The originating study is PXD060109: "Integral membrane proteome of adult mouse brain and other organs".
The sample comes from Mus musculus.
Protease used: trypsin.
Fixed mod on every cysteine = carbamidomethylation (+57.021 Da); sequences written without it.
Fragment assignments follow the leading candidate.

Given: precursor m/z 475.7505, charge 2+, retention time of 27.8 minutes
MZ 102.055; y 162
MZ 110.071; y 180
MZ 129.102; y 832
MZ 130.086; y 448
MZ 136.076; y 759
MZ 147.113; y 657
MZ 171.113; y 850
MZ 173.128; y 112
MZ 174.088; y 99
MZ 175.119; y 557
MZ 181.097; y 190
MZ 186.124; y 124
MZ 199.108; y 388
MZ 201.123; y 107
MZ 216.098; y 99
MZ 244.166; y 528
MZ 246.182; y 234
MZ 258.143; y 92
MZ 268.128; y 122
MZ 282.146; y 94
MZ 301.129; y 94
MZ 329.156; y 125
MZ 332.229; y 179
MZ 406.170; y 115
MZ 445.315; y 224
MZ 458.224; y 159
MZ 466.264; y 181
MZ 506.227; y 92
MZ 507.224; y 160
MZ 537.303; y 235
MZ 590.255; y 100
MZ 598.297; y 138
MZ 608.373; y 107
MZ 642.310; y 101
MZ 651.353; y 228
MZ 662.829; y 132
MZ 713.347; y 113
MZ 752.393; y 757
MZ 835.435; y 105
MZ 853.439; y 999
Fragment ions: 853.439 (y8), 171.113 (a2), 129.102 (y1-H2O), 136.076 (imm Y), 752.393 (y7), 147.113 (y1), 130.086 (y1-NH3), 199.108 (b2), 537.303 (y5), 246.182 (y2), 651.353 (y6), 181.097 (b2-H2O), 466.264 (y4), 406.170 (int. NAGY), 835.435 (y8-H2O), 216.098 (int. TN), 282.146 (b3-H2O)
Top hit: PTTNAGYVK - 99%
Modifications: none; Calculated mass: 949.4869 Da; Share of listed intensity explained: 65%; Cleavages seen: 7 of 8; Protein: Cadherin-17 (Cdh17, Q9R100); Residues: 505-513; Protein's organism: Mus musculus; Termini: one end was not made by the enzyme; Stretches of unproven order: G6-Y7